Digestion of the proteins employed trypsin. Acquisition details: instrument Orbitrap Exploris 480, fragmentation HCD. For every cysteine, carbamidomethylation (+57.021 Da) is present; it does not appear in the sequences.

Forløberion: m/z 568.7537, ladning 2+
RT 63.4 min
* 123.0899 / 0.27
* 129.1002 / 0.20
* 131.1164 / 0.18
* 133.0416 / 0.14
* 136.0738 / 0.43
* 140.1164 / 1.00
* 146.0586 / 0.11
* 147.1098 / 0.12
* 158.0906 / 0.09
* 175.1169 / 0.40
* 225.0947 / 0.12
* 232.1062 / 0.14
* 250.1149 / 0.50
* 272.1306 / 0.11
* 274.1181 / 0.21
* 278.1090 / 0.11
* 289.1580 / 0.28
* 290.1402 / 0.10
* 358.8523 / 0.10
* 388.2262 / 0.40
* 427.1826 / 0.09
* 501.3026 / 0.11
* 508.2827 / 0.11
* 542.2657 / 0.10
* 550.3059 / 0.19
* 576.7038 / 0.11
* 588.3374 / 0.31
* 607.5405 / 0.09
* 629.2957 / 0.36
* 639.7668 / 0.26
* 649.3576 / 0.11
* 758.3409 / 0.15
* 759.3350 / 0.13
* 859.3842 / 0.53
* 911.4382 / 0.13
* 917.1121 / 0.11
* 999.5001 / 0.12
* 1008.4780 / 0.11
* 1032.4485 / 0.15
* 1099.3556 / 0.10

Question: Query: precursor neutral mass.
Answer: 1135.493 Da, i.e. (m/z − 1.00728) × 2.

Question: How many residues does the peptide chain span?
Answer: Number of residues: 9.

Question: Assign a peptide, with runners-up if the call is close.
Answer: NYTESYFGR
Posterior probability: 99%

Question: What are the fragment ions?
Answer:
175.1169  y(1)
542.2657  y(4)
629.2957  y(5)
758.3409  y(6)
859.3842  y(7)
278.1090  b(2)
158.0906  y(1)-NH3
250.1149  a(2)
136.0738  Imm-Y

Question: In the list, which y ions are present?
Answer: y1, y4, y5, y6 and y7.

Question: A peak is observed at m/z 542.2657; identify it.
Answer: Ion y(4) is the peak at m/z 542.2657: the last 4 residues (YFGR), charge 1+.

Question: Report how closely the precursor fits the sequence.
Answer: Compared with the calculated m/z (568.7540), the error amounts to -0.5 ppm.

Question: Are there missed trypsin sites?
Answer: None were missed.